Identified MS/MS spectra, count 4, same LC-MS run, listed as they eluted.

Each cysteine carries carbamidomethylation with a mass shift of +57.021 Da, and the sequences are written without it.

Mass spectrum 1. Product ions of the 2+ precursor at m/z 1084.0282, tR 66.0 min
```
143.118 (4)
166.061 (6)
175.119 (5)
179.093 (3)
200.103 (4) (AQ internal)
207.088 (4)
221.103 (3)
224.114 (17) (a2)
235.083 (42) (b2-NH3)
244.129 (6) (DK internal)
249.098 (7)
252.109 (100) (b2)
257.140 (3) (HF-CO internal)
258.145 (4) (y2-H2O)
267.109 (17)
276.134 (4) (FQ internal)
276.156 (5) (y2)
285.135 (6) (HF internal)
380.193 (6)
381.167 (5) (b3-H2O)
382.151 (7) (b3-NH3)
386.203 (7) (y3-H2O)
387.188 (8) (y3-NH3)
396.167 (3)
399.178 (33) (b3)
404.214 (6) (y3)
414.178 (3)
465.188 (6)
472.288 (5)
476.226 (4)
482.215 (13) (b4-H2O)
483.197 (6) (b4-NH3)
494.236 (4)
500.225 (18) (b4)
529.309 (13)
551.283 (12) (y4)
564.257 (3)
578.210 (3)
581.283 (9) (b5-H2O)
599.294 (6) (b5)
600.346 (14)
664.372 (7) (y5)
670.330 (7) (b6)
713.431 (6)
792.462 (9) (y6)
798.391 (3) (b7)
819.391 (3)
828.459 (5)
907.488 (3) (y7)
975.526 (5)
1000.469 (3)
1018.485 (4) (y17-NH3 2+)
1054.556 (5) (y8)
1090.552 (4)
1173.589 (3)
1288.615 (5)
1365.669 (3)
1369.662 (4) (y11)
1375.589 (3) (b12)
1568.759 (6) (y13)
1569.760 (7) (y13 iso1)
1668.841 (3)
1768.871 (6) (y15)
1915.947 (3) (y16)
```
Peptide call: NHFTVAQAEDFDKLFQEK (high, 99%)

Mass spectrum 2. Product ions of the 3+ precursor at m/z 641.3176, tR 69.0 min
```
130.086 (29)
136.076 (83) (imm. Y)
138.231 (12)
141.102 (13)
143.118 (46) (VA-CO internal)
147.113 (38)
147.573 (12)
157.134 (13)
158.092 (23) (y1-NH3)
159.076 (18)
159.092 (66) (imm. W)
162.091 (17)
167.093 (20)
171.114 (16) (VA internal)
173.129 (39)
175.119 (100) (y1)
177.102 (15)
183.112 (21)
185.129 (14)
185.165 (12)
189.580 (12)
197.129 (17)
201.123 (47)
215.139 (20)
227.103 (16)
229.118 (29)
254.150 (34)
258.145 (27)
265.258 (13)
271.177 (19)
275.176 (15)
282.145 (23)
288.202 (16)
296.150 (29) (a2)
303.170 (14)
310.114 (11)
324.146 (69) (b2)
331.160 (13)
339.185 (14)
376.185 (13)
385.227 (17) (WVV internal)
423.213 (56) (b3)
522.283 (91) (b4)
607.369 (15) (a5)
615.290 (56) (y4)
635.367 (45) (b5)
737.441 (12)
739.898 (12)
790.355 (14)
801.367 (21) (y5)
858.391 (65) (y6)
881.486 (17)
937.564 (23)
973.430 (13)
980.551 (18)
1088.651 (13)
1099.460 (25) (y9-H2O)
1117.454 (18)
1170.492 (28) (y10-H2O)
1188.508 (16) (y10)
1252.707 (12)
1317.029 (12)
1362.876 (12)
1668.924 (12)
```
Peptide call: HWVVIVAGSN(+0.98)GWYNYR (high, 99%)

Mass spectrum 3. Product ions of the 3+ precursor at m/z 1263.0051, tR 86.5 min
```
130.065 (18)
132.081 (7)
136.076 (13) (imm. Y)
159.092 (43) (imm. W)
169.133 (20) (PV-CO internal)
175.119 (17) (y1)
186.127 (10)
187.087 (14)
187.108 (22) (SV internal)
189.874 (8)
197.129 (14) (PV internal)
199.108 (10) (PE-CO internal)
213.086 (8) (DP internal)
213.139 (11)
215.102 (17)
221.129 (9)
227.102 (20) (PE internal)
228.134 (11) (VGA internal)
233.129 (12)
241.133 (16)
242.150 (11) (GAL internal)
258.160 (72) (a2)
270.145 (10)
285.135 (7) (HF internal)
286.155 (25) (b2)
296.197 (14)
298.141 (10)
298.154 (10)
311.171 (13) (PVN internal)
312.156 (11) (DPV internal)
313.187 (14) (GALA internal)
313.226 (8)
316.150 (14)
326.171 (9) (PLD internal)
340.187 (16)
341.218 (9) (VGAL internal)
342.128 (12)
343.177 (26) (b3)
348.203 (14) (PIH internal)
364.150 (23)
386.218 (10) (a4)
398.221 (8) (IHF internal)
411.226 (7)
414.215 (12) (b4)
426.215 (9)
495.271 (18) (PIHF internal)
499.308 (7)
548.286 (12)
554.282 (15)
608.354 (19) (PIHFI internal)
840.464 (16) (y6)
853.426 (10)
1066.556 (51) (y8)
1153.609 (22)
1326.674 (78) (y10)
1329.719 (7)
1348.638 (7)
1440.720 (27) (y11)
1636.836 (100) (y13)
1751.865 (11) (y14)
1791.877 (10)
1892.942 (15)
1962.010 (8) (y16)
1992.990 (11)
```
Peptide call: WVGALASVTIPIHFIYGPLDPVNPYPEFLELYR (fairly high, 90%)

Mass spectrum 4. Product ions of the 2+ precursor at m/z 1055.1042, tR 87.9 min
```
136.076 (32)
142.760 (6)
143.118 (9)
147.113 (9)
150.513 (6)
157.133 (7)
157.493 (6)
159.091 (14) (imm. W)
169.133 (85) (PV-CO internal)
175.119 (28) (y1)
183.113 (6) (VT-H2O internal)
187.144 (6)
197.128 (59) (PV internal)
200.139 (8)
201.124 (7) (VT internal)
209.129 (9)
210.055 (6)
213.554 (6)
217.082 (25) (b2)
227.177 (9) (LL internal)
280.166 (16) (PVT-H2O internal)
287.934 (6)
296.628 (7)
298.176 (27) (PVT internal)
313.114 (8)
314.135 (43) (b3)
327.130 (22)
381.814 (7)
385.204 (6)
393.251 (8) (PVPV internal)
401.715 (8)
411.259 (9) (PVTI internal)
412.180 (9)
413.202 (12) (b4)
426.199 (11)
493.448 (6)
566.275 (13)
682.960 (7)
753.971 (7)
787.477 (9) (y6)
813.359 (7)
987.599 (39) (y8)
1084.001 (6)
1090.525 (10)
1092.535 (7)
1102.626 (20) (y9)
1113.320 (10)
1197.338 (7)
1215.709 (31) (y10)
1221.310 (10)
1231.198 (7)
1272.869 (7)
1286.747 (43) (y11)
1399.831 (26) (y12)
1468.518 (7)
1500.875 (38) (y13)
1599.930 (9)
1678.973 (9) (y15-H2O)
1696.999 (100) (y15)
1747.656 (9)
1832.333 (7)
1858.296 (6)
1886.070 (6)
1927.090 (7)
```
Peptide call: TDPVPVTIALDSLSWLLLR (high, 99%)

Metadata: Source species: Homo sapiens. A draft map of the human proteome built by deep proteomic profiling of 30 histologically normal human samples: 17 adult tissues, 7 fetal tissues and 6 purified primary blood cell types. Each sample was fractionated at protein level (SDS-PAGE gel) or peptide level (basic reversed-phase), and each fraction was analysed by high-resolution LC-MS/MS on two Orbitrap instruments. The sample: clinical group: histologically normal; time: fetal; material: gut; extract: SDS-PAGE gel protein fractionation; method: gel fractionation, LTQ Orbitrap Velos; fraction: 17. The peptides come from proteins digested with trypsin. The peptide ions were fragmented by HCD.